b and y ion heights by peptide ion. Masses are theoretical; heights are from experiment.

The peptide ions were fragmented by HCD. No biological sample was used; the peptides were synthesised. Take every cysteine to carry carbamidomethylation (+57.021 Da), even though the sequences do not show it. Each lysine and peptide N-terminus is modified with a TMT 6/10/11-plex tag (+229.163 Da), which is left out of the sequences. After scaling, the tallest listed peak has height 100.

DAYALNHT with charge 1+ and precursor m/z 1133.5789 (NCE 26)
257.12:4 <y2>
345.20:6 <b1>
371.17:5 <y3>
416.23:10 <b2>
484.25:5 <y4>
555.29:14 <y5>
579.30:30 <b3>
650.33:62 <b4>
718.35:9 <y6>
763.42:81 <b5>
789.39:33 <y7>
877.46:100 <b6>
1014.52:90 <b7>

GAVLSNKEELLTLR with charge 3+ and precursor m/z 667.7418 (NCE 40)
175.12:91 <y1>
287.19:20 <b1>
288.20:12 <y2>
358.23:43 <b2>
389.25:11 <y3>
457.30:58 <b3>
502.33:9 <y4>
564.86:19 <b7^2+>
570.38:33 <b4>
615.42:30 <y5>
615.88:10 <y8^2+>
629.38:31 <b8^2+>
657.41:14 <b5>
672.91:6 <y9^2+>
693.90:100 <b9^2+>
716.42:14 <y10^2+>
744.46:23 <y6>
750.45:55 <b10^2+>
771.46:12 <b6>
772.96:15 <y11^2+>
806.99:24 <b11^2+>
822.50:9 <y12^2+>
857.51:10 <b12^2+>
858.02:15 <y13^2+>
873.50:14 <y7>
914.05:22 <b13^2+>
1344.80:6 <y9>
1386.80:3 <b9>
1431.84:10 <y10>
1544.92:5 <y11>
1643.99:3 <y12>

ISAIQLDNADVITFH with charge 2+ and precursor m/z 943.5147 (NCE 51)
156.08:100 <y1>
303.15:8 <y2>
343.25:31 <b1>
404.19:1 <y3>
430.29:54 <b2>
501.32:86 <b3>
614.41:35 <b4>
742.47:20 <b5>
855.55:1 <b6>
970.58:3 <b7>

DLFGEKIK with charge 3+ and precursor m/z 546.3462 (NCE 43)
345.20:100 <b1>
376.28:48 <y1>
423.81:5 <y3^2+>
458.28:35 <b2>
488.33:2 <y4^2+>
489.36:24 <y2>
516.84:6 <y5^2+>
574.84:5 <b6^2+>
590.38:5 <y6^2+>
605.35:19 <b3>
631.38:1 <b7^2+>
646.92:6 <y7^2+>
662.37:15 <b4>
791.41:26 <b5>
846.62:2 <y3>
1032.68:4 <y5>
1179.75:2 <y6>

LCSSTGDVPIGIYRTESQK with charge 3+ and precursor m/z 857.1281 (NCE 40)
343.25:35 <b1>
376.28:23 <y1>
489.28:2 <y6^2+>
503.28:21 <b2>
504.33:6 <y2>
570.81:2 <y7^2+>
590.32:13 <b3>
591.37:20 <y3>
627.36:2 <y8^2+>
655.87:3 <y9^2+>
677.35:12 <b4>
720.41:10 <y4>
760.94:16 <y11^2+>
778.40:6 <b5>
810.47:36 <y12^2+>
821.46:19 <y5>
835.42:6 <b6>
874.96:1 <b14^2+>
896.49:3 <y14^2+>
925.49:1 <b15^2+>
947.02:2 <y15^2+>
950.45:100 <b7>
977.56:2 <y6>
990.01:1 <b16^2+>
990.53:4 <y16^2+>
1034.05:4 <y17^2+>
1049.51:28 <b8>
1114.06:5 <y18^2+>
1140.62:4 <y7>
1146.57:4 <b9>
1253.71:1 <y8>
1259.65:2 <b10>
1310.73:5 <y9>
1316.67:4 <b11>
1423.81:2 <y10>
1429.76:1 <b12>
1520.86:12 <y11>
1619.93:3 <y12>

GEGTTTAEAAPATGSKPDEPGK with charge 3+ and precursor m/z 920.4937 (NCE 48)
287.19:35 <b1>
376.28:39 <y1>
416.23:49 <b2>
433.30:19 <y2>
473.26:28 <b3>
530.35:100 <y3>
574.30:38 <b4>
614.87:2 <y7^2+>
659.39:25 <y4>
675.35:28 <b5>
686.90:2 <y9^2+>
774.42:3 <y5>
776.40:33 <b6>
847.44:29 <b7>
871.47:25 <y6>
976.48:43 <b8>
1047.52:23 <b9>
1118.55:11 <b10>

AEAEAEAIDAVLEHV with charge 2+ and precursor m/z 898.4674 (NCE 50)
255.15:42 <y2>
301.21:30 <b1>
384.19:2 <y3>
430.25:59 <b2>
501.29:40 <b3>
630.33:100 <b4>
701.37:67 <b5>
830.41:77 <b6>
901.45:36 <b7>
1014.53:3 <b8>
1129.56:14 <b9>

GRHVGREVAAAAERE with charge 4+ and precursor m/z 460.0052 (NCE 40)
222.15:38 <b2^2+>
287.19:17 <b1>
290.68:11 <b3^2+>
298.19:28 <b6^3+>
340.21:8 <b4^2+>
341.20:16 <b7^3+>
368.72:10 <b5^2+>
374.22:8 <b8^3+>
397.90:9 <b9^3+>
421.58:21 <b10^3+>
443.29:15 <b2>
445.26:34 <b11^3+>
504.24:54 <y4>
511.30:8 <b7^2+>
575.28:100 <y5>
579.80:39 <y11^2+>
596.35:17 <b9^2+>
629.33:30 <y12^2+>
631.87:11 <b10^2+>
646.32:91 <y6>
667.39:16 <b11^2+>
697.86:18 <y13^2+>
717.35:48 <y7>
816.42:14 <y8>
945.46:9 <y9>

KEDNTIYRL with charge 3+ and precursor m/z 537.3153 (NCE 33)
132.10:4 <y1>
288.20:1 <y2>
294.22:8 <b1^2+>
358.74:16 <b2^2+>
416.25:100 <b3^2+>
451.27:4 <y3>
473.27:13 <b4^2+>
523.80:46 <b5^2+>
564.35:4 <y4>
580.34:45 <b6^2+>
661.87:17 <b7^2+>
665.40:4 <y5>
779.44:22 <y6>
894.47:4 <y7>